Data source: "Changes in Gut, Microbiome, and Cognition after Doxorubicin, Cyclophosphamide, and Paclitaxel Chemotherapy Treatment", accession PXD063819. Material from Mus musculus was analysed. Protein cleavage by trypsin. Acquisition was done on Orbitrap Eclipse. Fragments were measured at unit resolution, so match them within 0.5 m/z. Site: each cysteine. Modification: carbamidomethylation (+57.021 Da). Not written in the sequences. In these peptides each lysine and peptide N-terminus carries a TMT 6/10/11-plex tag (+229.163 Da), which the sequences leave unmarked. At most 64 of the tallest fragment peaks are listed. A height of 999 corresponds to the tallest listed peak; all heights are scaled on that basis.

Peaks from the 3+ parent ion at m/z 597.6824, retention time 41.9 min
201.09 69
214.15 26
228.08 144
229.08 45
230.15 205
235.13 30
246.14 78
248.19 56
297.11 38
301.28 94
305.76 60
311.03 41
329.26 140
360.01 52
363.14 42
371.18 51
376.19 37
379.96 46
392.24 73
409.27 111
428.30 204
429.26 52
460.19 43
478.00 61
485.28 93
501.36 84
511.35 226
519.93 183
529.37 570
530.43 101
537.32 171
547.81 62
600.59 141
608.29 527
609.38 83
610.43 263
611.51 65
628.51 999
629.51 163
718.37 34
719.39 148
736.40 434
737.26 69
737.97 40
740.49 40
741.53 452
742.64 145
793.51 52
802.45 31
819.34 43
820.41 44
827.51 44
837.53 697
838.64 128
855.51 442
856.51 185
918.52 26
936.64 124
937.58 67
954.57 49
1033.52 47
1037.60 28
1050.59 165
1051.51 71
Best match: VVTVLNVTQAQYAR, 99%
Modifications: only the fixed ones
Chemical formula: C77[13C]4H136N21[15N]O23
Precursor error: +0.0 ppm
Backbone bonds with an ion: 11 of 13
Order taken from the database: V4-L5, A13-R14
Ions assigned: y2 at 246.14, y3 at 409.27, y4 at 537.32, y5 at 608.29, y6 at 736.40, y9 at 1050.59, b1 at 329.26, b2 at 428.30, b3 at 529.37, b5 at 741.53, b6 at 855.51, b7 at 954.57, b7(2+) at 478.00, y2-H2O at 228.08, y3-NH3 at 392.24, y6-H2O at 718.37, y6-NH3 at 719.39, y7-NH3 at 820.41, y8-H2O at 918.52, y9-NH3 at 1033.52, b3-H2O at 511.35, b4-H2O at 610.43, a1 at 301.28, a3 at 501.36, y7 or b6-H2O at 837.53, b7-H2O or y8 at 936.64, b2 M+1 at 429.26, b3 M+1 at 530.43, y5 M+1 at 609.38, b4-H2O M+1 at 611.51, y6 M+1 at 737.26, b5 M+1 at 742.64, b6 M+1 at 856.51, y9 M+1 at 1051.51